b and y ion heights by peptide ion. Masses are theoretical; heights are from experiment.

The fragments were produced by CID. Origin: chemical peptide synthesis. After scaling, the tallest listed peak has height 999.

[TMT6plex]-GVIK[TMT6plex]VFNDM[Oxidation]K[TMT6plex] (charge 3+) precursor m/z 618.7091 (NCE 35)
{478.3389, 143} b5++,
{523.3112, 285} y2+,
{551.8730, 285} b6++,
{608.8945, 143} b7++,
{666.4080, 999} b8++

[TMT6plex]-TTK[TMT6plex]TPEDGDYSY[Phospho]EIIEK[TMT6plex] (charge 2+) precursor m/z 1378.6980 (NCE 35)
{505.3183, 60} y2+,
{618.4024, 50} y3+,
{731.4865, 50} y4+,
{789.5234, 100} b3+,
{860.5291, 30} y5+,
{890.5712, 150} b4+,
{984.4399, 10} y14++,
{987.6239, 20} b5+,
{1013.4584, 20} b13++,
{1070.0004, 10} b14++,
{1103.5587, 30} y6+,
{1116.6665, 90} b6+,
{1126.5425, 10} b15++,
{1163.0688, 30} y15++,
{1190.5907, 60} y7+,
{1213.5927, 200} y16++,
{1231.6935, 999} b7+,
{1288.7148, 30} b8+,
{1353.6541, 280} y8+,
{1403.7418, 240} b9+,
{1468.6810, 20} y9+,
{1525.7025, 669} y10+,
{1566.8052, 20} b10+,
{1640.7294, 60} y11+,
{1769.7720, 30} y12+,
{1866.8248, 130} y13+,
{1967.8724, 20} y14+

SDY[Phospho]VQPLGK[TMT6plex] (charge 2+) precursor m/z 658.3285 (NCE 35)
{376.2757, 130} y1+,
{386.2499, 30} y5++,
{433.2972, 170} y2+,
{446.0959, 170} b3+,
{545.1643, 240} b4+,
{546.3813, 110} y3+,
{557.2990, 90} y7++,
{614.8124, 40} y8++,
{643.4340, 999} y4+,
{673.2229, 420} b5+,
{770.2756, 10} b6+,
{771.4926, 140} y5+,
{870.5610, 50} y6+,
{883.3597, 100} b7+,
{940.3812, 50} b8+

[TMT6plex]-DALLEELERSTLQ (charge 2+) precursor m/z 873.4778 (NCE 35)
{345.1971, 350} b1+,
{416.2343, 280} b2+,
{529.3184, 430} b3+,
{604.3413, 250} y5+,
{642.4024, 340} b4+,
{649.8613, 180} b9++,
{693.3773, 110} b10++,
{701.3828, 10} y12++,
{733.3839, 100} y6+,
{743.9012, 350} b11++,
{771.4450, 440} b5+,
{800.4432, 999} b12++,
{846.4680, 290} y7+,
{900.4876, 440} b6+,
{975.5106, 300} y8+,
{1013.5717, 220} b7+,
{1104.5531, 310} y9+,
{1142.6143, 270} b8+,
{1217.6372, 330} y10+,
{1298.7153, 30} b9+,
{1330.7213, 160} y11+,
{1385.7474, 40} b10+,
{1401.7584, 350} y12+,
{1486.7950, 30} b11+,
{1599.8792, 50} b12+

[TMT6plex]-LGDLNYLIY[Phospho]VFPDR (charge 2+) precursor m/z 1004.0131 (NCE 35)
{343.2543, 100} b1+,
{387.1987, 210} y3+,
{400.2757, 80} b2+,
{515.3027, 999} b3+,
{534.2671, 210} y4+,
{628.3867, 120} b4+,
{633.3355, 100} y5+,
{742.4297, 280} b5+,
{746.8654, 10} y11++,
{804.3789, 20} y12++,
{832.8896, 10} y13++,
{876.3652, 220} y6+,
{905.4930, 330} b6+,
{989.4492, 120} y7+,
{1018.5771, 210} b7+,
{1102.5333, 170} y8+,
{1131.6611, 230} b8+,
{1265.5966, 100} y9+,
{1374.6908, 70} b9+,
{1379.6395, 60} y10+,
{1473.7592, 80} b10+,
{1492.7236, 210} y11+,
{1607.7505, 10} y12+,
{1620.8276, 60} b11+,
{1664.7720, 30} y13+,
{1832.9073, 30} b13+

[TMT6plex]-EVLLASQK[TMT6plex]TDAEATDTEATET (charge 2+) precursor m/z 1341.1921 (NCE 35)
{458.2812, 90} b2+,
{571.3653, 210} b3+,
{684.4493, 180} b4+,
{755.4865, 170} b5+,
{772.4584, 480} b10++,
{807.9770, 60} b11++,
{842.5185, 40} b6+,
{867.3578, 20} y8+,
{872.4983, 270} b12++,
{908.0168, 210} b13++,
{920.4365, 10} y15++,
{938.3949, 10} y9+,
{958.5406, 150} b14++,
{970.5771, 30} b7+,
{1016.0541, 999} b15++,
{1066.5780, 210} b16++,
{1067.4375, 30} y10+,
{1112.5552, 30} y19++,
{1131.0992, 609} b17++,
{1138.4746, 40} y11+,
{1162.0894, 10} y20++,
{1166.6178, 569} b18++,
{1217.1417, 320} b19++,
{1253.5016, 30} y12+,
{1281.6630, 759} b20++,
{1327.8350, 70} b8+,
{1428.8827, 80} b9+,
{1543.9095, 420} b10+,
{1614.9467, 110} b11+,
{1711.8071, 40} y14+,
{1743.9893, 150} b12+,
{1815.0264, 100} b13+,
{1839.8657, 10} y15+,
{1916.0741, 40} b14+,
{1926.8977, 110} y16+,
{1997.9348, 50} y17+

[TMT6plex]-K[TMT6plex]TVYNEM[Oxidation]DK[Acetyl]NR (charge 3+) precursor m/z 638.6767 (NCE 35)
{230.1373, 80} y3++,
{289.1619, 10} y2+,
{294.2177, 70} b1++,
{344.7415, 240} b2++,
{394.2757, 599} b3++,
{425.6898, 30} y6++,
{459.2674, 779} y3+,
{475.8074, 320} b4++,
{532.8289, 210} b5++,
{564.2429, 20} y8++,
{574.2944, 100} y4+,
{587.4281, 30} b1+,
{597.3502, 619} b6++,
{613.7772, 40} y9++,
{664.3010, 50} y10++,
{670.8679, 120} b7++,
{688.4758, 40} b2+,
{721.3298, 120} y5+,
{728.3813, 999} b8++,
{787.5442, 80} b3+,
{813.4341, 80} b9++,
{850.3723, 50} y6+,
{870.4556, 260} b10++,
{950.6075, 30} b4+,
{964.4153, 80} y7+,
{1064.6505, 80} b5+,
{1127.4786, 130} y8+,
{1193.6930, 10} b6+,
{1226.5470, 20} y9+

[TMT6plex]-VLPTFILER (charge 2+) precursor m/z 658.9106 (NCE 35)
{304.1616, 20} y2+,
{329.2386, 420} b1+,
{417.2456, 20} y3+,
{442.3227, 380} b2+,
{530.3297, 20} y4+,
{640.4232, 80} b4+,
{677.3981, 30} y5+,
{778.4457, 40} y6+,
{787.4915, 340} b5+,
{875.4985, 999} y7+,
{900.5756, 300} b6+,
{988.5826, 699} y8+,
{1013.6597, 160} b7+,
{1142.7023, 300} b8+

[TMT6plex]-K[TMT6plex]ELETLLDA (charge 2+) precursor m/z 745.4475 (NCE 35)
{479.8023, 60} b4++,
{530.3262, 210} b5++,
{586.8682, 300} b6++,
{587.4281, 170} b1+,
{643.4102, 230} b7++,
{700.9237, 999} b8++,
{716.4707, 60} b2+,
{829.5547, 10} b3+,
{958.5974, 30} b4+,
{1059.6450, 10} b5+,
{1172.7291, 20} b6+

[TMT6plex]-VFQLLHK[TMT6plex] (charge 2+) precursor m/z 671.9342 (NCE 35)
{329.2386, 380} b1+,
{370.2550, 10} y4++,
{376.2757, 679} y1+,
{476.3070, 290} b2+,
{484.3000, 30} b6++,
{507.8185, 120} y6++,
{513.3347, 999} y2+,
{604.3656, 599} b3+,
{626.4187, 609} y3+,
{717.4497, 709} b4+,
{739.5027, 390} y4+,
{830.5338, 929} b5+,
{867.5613, 190} y5+,
{967.5927, 370} b6+,
{1014.6298, 709} y6+

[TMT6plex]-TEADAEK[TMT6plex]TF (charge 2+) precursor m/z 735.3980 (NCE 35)
{331.2179, 90} b1+,
{460.2605, 250} b2+,
{531.2976, 90} b3+,
{570.2927, 30} y8++,
{602.3347, 360} b7++,
{624.3918, 310} y3+,
{646.3245, 999} b4+,
{652.8585, 310} b8++,
{717.3616, 230} b5+,
{753.4344, 70} y4+,
{824.4716, 949} y5+,
{846.4042, 260} b6+,
{939.4985, 150} y6+,
{1010.5356, 280} y7+,
{1139.5781, 140} y8+